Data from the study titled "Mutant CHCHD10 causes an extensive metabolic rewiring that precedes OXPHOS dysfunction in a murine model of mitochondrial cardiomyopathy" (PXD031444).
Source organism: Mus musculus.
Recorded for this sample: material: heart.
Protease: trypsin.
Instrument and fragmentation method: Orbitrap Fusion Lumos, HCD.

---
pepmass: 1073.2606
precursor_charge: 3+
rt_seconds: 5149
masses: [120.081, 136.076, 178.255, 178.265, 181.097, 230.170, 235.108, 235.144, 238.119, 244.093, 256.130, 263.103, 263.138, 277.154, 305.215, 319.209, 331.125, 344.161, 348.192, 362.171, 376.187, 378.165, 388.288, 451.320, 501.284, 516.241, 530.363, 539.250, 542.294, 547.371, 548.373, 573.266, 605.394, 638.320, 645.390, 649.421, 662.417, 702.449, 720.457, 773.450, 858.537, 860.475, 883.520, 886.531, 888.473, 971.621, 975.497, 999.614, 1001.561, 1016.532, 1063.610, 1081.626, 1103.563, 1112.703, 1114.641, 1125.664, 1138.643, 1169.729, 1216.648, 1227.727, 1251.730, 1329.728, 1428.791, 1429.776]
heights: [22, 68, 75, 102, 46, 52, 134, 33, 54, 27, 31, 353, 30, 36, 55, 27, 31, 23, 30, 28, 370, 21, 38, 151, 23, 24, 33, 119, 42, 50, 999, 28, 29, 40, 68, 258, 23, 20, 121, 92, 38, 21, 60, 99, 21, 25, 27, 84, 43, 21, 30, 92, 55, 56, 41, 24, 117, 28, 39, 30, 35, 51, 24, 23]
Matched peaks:
y2: 548.373
b3: 376.187
b2: 263.103
y3: 649.421
y1: 451.320
a2: 235.108
y4: 720.457
b4: 539.250
y8: 1138.643
internal PK(tmtpro)DQL: 886.531
y7: 1081.626
internal QDPK(tmtpro): 773.450
internal PK(tmtpro)DQLL: 999.614
internal DPK(tmtpro): 645.390
imm(Y): 136.076
y5: 883.520
whole tag: 305.215
internal GPT-H2O: 238.119
b5: 638.320
internal IY: 277.154
y9: 1251.730
internal YV-CO: 235.144
y2-H2O: 530.363
internal GPT: 256.130
internal SQD: 331.125
y7-H2O: 1063.610
internal YV: 263.138
a3: 348.192
internal PTY: 362.171
internal QD: 244.093
y15^2+: 1125.664
internal PTY-H2O: 344.161
imm(F): 120.081
y4-H2O: 702.449
Shortlist:
  DFIYVSQDPK(tmtpro)DQLLLGPTYATPK(tmtpro) - 99%
Modified residues: a TMTpro tag on K10 and a TMTpro tag on K23 | Monoisotopic mass: 3216.7568 Da | Error: +1.0 ppm | Cleavages seen: 13 of 22 | Protein's organism: Mus musculus | Order not shown by the fragments: D1-F2, S6-D8, P9-L14, P17-T18